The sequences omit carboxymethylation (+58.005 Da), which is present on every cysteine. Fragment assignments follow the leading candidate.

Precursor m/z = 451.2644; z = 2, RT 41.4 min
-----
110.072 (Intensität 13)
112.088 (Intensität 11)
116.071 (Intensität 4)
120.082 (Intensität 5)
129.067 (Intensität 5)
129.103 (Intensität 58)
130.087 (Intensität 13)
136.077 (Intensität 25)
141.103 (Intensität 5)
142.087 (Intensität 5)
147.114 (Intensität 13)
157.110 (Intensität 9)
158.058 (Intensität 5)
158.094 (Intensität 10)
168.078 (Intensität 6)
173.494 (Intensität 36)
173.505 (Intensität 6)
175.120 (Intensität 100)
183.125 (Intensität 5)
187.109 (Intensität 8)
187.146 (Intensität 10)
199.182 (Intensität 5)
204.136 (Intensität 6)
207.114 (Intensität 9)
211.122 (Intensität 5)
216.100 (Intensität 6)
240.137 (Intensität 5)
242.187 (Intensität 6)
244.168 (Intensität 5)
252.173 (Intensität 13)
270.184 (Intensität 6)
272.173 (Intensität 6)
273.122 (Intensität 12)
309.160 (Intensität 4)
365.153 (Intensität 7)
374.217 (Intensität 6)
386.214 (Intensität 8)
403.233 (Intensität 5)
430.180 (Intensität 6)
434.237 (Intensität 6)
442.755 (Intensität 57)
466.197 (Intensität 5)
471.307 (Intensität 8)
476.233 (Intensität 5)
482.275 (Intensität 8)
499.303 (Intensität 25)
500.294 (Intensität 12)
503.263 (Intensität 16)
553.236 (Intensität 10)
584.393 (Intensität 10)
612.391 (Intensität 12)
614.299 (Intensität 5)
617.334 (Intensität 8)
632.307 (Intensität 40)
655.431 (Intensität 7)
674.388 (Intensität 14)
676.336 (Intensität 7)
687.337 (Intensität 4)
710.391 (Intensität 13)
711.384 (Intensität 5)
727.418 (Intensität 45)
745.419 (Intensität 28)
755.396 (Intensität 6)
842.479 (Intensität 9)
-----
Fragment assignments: y1 +R at 175.12, y3 +ID at 403.23, y6 +SAL at 674.39, y7 +A at 745.42, b4 at 386.21, b5 +L at 499.30, b6 +I at 612.39, b7 +D at 727.42, y1-18 at 157.11, y1-17 at 158.09, y2-17 at 273.12, b2-17 at 211.12, b5-17 at 482.28, b7-17 at 710.39, a5 at 471.31, a6 at 584.39, prec-17^2 at 442.76, imm(R-17) at 112.09
Peptide: RASALIDR
Confidence: firm
Could also be: none close
Intensity explained: 45%; Bond coverage: 6 of 7; From protein: Band 4.1-like protein 3 (EPB41L3, Q9Y2J2); Taxon: Homo sapiens; Neutral mass: 900.514 Da; Order not fixed by the main ion series: S3-A4

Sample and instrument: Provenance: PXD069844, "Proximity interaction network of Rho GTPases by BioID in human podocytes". Organism of origin: Homo sapiens. Recorded for this sample: material: immortalized podocytes, streptavidin pulldown; treatment: BioID bait Rac1; genotype: wild type. The sample was digested using trypsin. Analysis was carried out on Orbitrap Fusion.